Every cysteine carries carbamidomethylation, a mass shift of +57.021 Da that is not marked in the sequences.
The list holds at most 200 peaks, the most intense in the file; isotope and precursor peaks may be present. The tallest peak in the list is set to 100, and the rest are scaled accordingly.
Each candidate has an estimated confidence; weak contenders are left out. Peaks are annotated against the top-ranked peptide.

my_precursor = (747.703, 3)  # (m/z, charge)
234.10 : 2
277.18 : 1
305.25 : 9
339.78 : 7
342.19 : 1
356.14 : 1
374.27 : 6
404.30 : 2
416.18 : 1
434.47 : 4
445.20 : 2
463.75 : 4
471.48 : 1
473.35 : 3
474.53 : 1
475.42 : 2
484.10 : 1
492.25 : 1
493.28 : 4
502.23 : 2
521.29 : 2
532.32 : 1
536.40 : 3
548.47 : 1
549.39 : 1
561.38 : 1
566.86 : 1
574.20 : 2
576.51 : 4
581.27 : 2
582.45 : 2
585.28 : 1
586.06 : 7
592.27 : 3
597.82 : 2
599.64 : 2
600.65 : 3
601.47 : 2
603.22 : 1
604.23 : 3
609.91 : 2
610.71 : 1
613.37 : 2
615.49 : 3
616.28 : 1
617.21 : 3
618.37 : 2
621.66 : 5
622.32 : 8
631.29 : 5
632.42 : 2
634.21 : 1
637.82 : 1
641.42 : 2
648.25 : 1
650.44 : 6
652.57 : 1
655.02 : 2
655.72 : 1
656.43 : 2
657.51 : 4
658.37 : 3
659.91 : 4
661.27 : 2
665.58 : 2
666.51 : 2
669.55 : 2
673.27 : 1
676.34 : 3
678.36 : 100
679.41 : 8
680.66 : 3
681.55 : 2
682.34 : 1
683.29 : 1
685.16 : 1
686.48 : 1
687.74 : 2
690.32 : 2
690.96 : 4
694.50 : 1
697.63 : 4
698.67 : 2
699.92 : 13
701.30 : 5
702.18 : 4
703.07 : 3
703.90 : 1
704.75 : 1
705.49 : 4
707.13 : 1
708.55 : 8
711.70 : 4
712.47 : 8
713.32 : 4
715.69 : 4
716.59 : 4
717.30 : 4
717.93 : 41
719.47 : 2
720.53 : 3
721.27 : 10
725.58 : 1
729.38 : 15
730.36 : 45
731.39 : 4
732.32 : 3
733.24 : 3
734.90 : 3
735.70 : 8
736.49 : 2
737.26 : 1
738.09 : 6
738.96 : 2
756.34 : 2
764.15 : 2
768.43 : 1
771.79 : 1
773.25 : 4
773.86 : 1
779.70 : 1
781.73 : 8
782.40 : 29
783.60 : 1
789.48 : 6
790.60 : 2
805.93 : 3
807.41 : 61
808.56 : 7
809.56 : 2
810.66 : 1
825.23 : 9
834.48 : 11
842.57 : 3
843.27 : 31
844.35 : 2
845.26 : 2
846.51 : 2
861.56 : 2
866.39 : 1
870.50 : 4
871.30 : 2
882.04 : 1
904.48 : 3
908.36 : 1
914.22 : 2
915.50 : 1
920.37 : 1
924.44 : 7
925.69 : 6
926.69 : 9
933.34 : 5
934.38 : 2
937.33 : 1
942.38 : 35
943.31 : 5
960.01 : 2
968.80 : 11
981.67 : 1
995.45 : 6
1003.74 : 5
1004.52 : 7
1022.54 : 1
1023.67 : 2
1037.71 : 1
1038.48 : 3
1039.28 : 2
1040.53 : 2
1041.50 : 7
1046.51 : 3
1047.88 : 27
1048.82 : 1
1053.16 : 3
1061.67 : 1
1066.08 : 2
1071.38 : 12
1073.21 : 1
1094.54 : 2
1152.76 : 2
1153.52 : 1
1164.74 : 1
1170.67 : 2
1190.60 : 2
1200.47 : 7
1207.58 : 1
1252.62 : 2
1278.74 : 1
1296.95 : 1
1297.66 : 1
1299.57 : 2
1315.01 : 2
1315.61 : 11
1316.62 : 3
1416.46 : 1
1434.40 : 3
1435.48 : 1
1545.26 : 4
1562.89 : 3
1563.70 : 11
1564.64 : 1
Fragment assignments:
y8: 926.69
y9: 1041.50
y11^2+: 650.44
y12^2+: 699.92
y14^2+: 805.93
y15^2+: 870.50
b3: 374.27
b5: 631.29
b6: 730.36
b7: 843.27
b8: 942.38
b9: 1071.38
b10: 1200.47
b11: 1315.61
b7-H2O: 825.23
b8-H2O: 924.44
y18-H2O^2+ or y18-NH3^2+: 1047.88
b5 isotope: 632.42
b6 isotope: 731.39
b7 isotope: 844.35
b8 isotope: 943.31
b11 isotope: 1316.62
Sequence: EMIQEVIVEEDLEPFEASK[Label:13C(6)] (0.99)
Calculated mass: 2240.0866 Da | Share of listed intensity explained: 26% | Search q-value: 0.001 | Source protein: Fatty acid synthase subunit alpha (FAS2, P19097) | Location: 1120-1138 | Organism: Saccharomyces cerevisiae | Neutral mass: 2240.087 Da | Stretches of unproven order: E1-I3, L12-K19

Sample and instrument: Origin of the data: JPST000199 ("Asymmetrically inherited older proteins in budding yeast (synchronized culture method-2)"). Species of origin: Saccharomyces cerevisiae. Cleavage enzyme: trypsin. Mass spectrometer used: LTQ Orbitrap. Fragments were measured at unit resolution, so match them within 0.5 m/z.